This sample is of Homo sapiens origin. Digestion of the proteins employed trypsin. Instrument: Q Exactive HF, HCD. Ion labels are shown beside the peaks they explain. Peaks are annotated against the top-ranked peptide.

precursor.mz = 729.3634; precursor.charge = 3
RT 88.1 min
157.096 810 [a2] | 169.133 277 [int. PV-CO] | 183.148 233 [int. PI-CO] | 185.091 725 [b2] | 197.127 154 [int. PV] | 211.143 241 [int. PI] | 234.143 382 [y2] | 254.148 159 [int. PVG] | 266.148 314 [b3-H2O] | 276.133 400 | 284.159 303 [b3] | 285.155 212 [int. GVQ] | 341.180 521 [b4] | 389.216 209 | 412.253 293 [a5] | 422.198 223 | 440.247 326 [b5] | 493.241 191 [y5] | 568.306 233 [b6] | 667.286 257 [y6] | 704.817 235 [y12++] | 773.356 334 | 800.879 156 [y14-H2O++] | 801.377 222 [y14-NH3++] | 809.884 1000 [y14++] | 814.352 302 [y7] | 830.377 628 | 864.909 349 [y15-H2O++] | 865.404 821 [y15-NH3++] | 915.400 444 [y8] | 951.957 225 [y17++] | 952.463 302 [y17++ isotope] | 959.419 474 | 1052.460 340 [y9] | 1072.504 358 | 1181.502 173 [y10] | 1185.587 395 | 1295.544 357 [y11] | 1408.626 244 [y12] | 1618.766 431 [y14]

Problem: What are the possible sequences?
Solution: SPVGVQPILNEHTFC[Propionamide]AGMSK (99%)

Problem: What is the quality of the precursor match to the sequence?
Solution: The error is +1.1 ppm, given a calculated m/z of 729.3626.